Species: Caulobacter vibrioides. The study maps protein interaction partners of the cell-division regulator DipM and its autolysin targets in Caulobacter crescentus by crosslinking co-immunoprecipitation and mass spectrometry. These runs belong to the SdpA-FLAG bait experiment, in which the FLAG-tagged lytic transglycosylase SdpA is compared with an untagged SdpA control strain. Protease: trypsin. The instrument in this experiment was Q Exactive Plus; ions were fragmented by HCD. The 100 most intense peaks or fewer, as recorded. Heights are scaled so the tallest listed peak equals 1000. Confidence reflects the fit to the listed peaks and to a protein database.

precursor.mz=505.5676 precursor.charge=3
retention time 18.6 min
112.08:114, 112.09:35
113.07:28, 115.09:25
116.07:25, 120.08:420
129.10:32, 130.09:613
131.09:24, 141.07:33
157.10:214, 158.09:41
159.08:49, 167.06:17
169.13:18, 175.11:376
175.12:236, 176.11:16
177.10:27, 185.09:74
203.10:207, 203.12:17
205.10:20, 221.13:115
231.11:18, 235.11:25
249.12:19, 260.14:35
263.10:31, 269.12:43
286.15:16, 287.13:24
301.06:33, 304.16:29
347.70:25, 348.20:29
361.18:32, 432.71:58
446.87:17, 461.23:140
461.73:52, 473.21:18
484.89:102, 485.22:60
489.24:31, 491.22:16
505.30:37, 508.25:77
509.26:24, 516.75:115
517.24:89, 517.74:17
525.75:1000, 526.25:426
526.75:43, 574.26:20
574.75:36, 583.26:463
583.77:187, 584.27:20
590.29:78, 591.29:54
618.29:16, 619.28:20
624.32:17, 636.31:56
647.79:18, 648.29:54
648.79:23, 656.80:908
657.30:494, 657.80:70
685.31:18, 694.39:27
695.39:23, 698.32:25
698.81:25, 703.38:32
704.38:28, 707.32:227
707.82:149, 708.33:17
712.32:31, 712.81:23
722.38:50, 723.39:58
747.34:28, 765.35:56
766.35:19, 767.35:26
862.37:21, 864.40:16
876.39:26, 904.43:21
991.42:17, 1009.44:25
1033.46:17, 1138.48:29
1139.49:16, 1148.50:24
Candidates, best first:
1) TTFDEREQGFER (confident, 99%)
Mods: none; Formula: C64H95N19O24; Calculated mass: 1513.6797 Da; Precursor mass error: +0.8 ppm; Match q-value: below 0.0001; From protein: DUF1476 domain-containing protein (CCNA_02575, A0A0H3CAW0); Residues whose order the peaks leave open: G9-F10
Annotation:
- y1, 175.12
- y2, 304.16
- y4, 508.25
- y5, 636.31
- y6, 765.35
- y7²⁺, 461.23
- y8²⁺, 525.75
- y9²⁺, 583.26
- y10²⁺, 656.80
- y11²⁺, 707.32
- b2, 203.10
- y1-NH3, 158.09
- y2-H2O, 286.15
- y2-NH3, 287.13
- y4-NH3, 491.22
- y5-NH3, 619.28
- y6-H2O, 747.34
- y7-NH3, 904.43
- y8-NH3, 1033.46
- y8-H2O²⁺, 516.75
- y9-NH3, 1148.50
- y9-H2O²⁺, 574.26
- y9-NH3²⁺, 574.75
- y10-H2O²⁺, 647.79
- y10-NH3²⁺, 648.29
- y11-H2O²⁺, 698.32
- y11-NH3²⁺, 698.81
- b2-H2O, 185.09
- a2, 175.11
- int(GF-CO), 177.10
- int(GF), 205.10
- int(TF-CO), 221.13
- int(TF-H2O), 231.11
- int(FD-CO), 235.11
- int(TF), 249.12
- int(FD), 263.10
- imm(R-NH3), 112.09
- imm(F), 120.08
- a2 13C, 176.11
- y7²⁺ 13C, 461.73
- y8-H2O²⁺ 13C, 517.24
- y8²⁺ 13C, 526.25
- y8²⁺ 13C2, 526.75
- y9²⁺ 13C, 583.77
- y9²⁺ 13C2, 584.27
- y10-NH3²⁺ 13C, 648.79
- y10²⁺ 13C, 657.30
- y10²⁺ 13C2, 657.80
- y11²⁺ 13C, 707.82
- y11²⁺ 13C2, 708.33
- y6 13C, 766.35